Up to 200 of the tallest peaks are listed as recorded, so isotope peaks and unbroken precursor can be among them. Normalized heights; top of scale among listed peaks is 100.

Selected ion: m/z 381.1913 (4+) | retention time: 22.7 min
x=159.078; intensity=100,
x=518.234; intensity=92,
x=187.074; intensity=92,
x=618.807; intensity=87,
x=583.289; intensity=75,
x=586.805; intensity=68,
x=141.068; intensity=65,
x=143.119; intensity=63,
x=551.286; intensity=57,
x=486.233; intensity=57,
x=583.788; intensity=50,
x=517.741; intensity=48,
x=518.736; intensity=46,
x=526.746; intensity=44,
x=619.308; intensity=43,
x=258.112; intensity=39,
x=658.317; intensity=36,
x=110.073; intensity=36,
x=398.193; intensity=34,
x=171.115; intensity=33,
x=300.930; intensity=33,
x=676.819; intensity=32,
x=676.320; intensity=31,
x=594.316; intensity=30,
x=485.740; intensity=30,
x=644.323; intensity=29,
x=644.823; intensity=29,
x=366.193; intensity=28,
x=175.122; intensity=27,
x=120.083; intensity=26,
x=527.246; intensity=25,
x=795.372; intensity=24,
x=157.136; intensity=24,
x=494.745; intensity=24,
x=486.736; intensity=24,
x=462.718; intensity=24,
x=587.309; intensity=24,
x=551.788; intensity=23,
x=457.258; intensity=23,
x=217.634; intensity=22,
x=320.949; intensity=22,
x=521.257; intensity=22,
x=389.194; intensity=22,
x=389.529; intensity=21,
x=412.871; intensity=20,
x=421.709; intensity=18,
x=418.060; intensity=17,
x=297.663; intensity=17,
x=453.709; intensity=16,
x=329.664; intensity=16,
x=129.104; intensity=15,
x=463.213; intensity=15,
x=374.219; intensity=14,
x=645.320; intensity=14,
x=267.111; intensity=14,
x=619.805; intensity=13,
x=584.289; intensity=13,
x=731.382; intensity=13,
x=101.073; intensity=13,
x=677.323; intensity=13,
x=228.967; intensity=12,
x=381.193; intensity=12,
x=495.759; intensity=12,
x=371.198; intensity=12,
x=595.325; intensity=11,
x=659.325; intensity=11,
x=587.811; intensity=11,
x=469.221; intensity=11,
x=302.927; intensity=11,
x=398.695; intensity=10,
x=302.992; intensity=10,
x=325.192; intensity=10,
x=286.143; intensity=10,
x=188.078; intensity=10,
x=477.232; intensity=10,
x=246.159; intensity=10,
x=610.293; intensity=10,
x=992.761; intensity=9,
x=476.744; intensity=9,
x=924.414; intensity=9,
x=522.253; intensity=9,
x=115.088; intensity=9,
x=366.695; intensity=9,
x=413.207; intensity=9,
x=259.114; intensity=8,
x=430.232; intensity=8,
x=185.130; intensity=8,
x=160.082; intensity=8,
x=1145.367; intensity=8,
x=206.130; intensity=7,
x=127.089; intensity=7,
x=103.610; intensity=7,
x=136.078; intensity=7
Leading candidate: VADALQEHHM(ox)QAR - 99%
Modified residues: oxidation on M10
Formula: C62H100N22O21S
Monoisotopic mass: 1520.7154 Da
Mass error: +13.6 ppm
Intensity explained: 79%
Cleavages seen: 11 of 12
Taxon: Leuconostoc gasicomitatum
Precursor neutral mass: 1520.736 Da
Fragment ions: int(AD-CO) at 159.078, y8-NH3²⁺ at 518.234, int(AD) at 187.074, y10²⁺ at 618.807, y9²⁺ at 583.289, y10-CH4SO²⁺ at 586.805, a2 at 143.119, y9-CH4SO²⁺ at 551.286, y9²⁺ M+1 at 583.788, y8-H2O²⁺ at 517.741, y8-NH3²⁺ M+1 at 518.736, y8²⁺ at 526.746, y10²⁺ M+1 at 619.308, int(QE) at 258.112, y5 at 658.317, imm. H at 110.073, y6²⁺ at 398.193, b2 at 171.115, y11²⁺ M+1 at 676.819, y11²⁺ at 676.320, y5-CH4SO at 594.316, y11-CH4SO²⁺ at 644.323, y11-CH4SO²⁺ M+1 at 644.823, y6-CH4SO²⁺ at 366.193, y1 at 175.122, y8²⁺ M+1 at 527.246, y6 at 795.372, int(AL-CO) at 157.136, y8-CH4SO²⁺ at 494.745, y7²⁺ at 462.718, y10-CH4SO²⁺ M+1 at 587.309, y9-CH4SO²⁺ M+1 at 551.788, y4-CH4SO at 457.258, y4 at 521.257, y9³⁺ at 389.194, y9³⁺ M+1 at 389.529, y10³⁺ at 412.871, y5-CH4SO²⁺ at 297.663, y7-H2O²⁺ at 453.709, y5²⁺ at 329.664, y3 at 374.219, y11-CH4SO²⁺ M+2 at 645.320, int(EH) at 267.111, y10²⁺ M+2 at 619.805, y9²⁺ M+2 at 584.289, y6-CH4SO at 731.382, imm. Q at 101.073, y11²⁺ M+2 at 677.323, p⁴⁺ at 381.193, int(LQE) at 371.198, y5-CH4SO M+1 at 595.325, y5 M+1 at 659.325, y10-CH4SO²⁺ M+2 at 587.811, y6²⁺ M+1 at 398.695, b3 at 286.143, int(AD) M+1 at 188.078, y2 at 246.159, y10-NH3²⁺ at 610.293, y7 at 924.414, y6-CH4SO²⁺ M+1 at 366.695, y10³⁺ M+1 at 413.207, int(QE) M+1 at 259.114, int(AL) at 185.130, int(AD-CO) M+1 at 160.082

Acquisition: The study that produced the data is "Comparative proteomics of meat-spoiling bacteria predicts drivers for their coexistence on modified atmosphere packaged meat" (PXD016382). Experimental condition: material: bacterial cells; medium: meat simulation medium; time: exponential growth phase. The enzyme used for digestion was trypsin. Instrument: Q Exactive HF-X, HCD.